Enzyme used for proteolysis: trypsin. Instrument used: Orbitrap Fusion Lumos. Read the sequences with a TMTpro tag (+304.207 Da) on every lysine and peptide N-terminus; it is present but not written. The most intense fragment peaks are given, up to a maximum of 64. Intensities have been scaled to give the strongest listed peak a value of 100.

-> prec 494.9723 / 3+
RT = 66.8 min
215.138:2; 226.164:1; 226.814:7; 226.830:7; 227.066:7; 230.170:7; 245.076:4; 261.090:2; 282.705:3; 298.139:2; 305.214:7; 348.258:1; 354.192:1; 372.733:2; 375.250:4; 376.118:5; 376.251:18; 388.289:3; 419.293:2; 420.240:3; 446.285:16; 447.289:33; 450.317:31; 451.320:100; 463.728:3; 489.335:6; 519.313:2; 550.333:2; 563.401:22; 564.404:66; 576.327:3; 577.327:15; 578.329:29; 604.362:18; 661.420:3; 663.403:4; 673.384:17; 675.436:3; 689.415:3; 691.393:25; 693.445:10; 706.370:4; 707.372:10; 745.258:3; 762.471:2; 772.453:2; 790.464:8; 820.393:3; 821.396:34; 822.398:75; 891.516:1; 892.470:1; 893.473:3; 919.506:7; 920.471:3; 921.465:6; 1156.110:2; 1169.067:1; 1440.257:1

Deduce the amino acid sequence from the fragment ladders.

A neutral mass of 1481.895 Da follows from the precursor at m/z 494.9723 with charge 3+.

y series, C-terminal end first, starting from the mass of water plus a proton (19.018):
y1 451.320: +432.302 = K(+304.21)
y2 564.404: +113.084 = L/I
y3 693.445: +129.041 = E
Delta (MH+ - last y): 789.46 = residues not identified by this step

Starting from a proton (1.007), the b series reads from the N-terminus:
b1 376.251: +375.244 = A with the terminal +304.21
b2 489.335: +113.084 = L/I
b3 604.362: +115.027 = D
b4 691.393: +87.031 = S
b5 790.464: +99.071 = V
b6 919.506: +129.042 = E
Remaining mass between the last b ion and MH+ - H2O: 545.39 = a gap (could be K(+304.21) + L/I, in either order)

ALDSVELK is the matched peptide, and its calculated mass is 1481.895 Da. The masses do not tell L from I, so that choice is not read from the ladders.

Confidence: 95%
Peaks accounted for: y1 = 451.320 | y1++ = 226.164 | y2 = 564.404 | y2++ = 282.705 | y3 = 693.445 | b1 = 376.251 | b2 = 489.335 | b3 = 604.362 | b4 = 691.393 | b5 = 790.464 | b6 = 919.506 | y3-H2O = 675.436 | b4-H2O = 673.384 | b5-H2O = 772.453 | a1 = 348.258 | a4 = 663.403 | a5 = 762.471 | a6 = 891.516 | whole tag = 305.214
Probably mixed in: AAMEDVLK/3 at m/z 495.63, with b2 = 447.289 | b3 = 578.329 | b4 = 707.372 | b5 = 822.398 | b6 = 921.465